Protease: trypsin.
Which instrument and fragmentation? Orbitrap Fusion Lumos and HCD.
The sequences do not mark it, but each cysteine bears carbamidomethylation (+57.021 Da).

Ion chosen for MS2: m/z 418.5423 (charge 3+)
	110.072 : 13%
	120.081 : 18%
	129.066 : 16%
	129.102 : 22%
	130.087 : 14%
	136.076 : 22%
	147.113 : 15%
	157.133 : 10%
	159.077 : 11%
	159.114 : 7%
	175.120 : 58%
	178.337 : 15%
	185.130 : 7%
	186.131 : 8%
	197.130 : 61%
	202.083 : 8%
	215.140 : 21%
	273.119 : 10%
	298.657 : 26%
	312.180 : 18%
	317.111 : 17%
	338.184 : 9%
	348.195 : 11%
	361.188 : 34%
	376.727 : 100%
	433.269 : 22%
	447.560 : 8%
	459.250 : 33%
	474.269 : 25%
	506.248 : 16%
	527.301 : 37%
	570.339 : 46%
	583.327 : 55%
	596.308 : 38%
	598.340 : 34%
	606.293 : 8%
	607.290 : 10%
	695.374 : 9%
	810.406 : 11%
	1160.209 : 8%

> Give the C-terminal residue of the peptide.
R, arginine.

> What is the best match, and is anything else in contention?
EISNDVHFHR, 99%

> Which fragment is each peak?
y1 175.120
y4 596.308
y3 459.250
y4^2 298.657
a2 215.140
Imm-F 120.081
y2 312.180
int SND 317.111
y8^2 506.248
Imm-H 110.072
y6 810.406
y5^2 348.195
y5 695.374